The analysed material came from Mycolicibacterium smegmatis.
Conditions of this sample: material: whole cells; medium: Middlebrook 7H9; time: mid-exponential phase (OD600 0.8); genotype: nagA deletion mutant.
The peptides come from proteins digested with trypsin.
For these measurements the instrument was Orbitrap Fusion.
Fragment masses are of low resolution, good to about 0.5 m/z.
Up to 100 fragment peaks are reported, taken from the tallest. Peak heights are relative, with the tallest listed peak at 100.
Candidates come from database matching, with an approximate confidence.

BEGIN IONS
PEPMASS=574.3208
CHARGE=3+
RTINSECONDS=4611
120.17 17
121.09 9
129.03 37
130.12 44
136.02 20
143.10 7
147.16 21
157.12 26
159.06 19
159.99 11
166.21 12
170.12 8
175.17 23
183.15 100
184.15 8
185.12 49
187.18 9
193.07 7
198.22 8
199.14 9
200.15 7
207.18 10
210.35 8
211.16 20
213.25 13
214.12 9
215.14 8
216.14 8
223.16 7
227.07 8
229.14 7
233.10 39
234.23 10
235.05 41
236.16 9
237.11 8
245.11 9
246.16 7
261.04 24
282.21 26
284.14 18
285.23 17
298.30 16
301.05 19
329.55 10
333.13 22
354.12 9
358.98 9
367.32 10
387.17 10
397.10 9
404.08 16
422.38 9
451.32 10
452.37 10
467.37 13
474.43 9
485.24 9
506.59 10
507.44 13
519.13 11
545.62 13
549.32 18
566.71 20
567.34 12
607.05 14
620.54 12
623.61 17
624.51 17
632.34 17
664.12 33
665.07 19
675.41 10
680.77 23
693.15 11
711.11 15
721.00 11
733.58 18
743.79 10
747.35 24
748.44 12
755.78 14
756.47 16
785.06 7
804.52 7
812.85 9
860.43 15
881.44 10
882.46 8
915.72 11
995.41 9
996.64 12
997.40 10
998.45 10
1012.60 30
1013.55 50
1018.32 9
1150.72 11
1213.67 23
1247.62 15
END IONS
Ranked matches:
* PIAILSEHIDLADSVK - secure
Modifications: none | Mass error: -0.1 ppm | Species: Mycolicibacterium smegmatis
Explained peaks: 183.15 [a2], 130.12 [y1-NH3], 129.03 [y1-H2O], 664.12 [y12++], 282.21 [b3], 747.35 [y7], 1213.67 [y11], 147.16 [y1], 211.16 [b2], 632.34 [y6], 860.43 [y8], 545.62 [b10++], 748.44 [y7 13C], 367.32 [a4], 229.14 [y2-NH3], 193.07 [b2-H2O]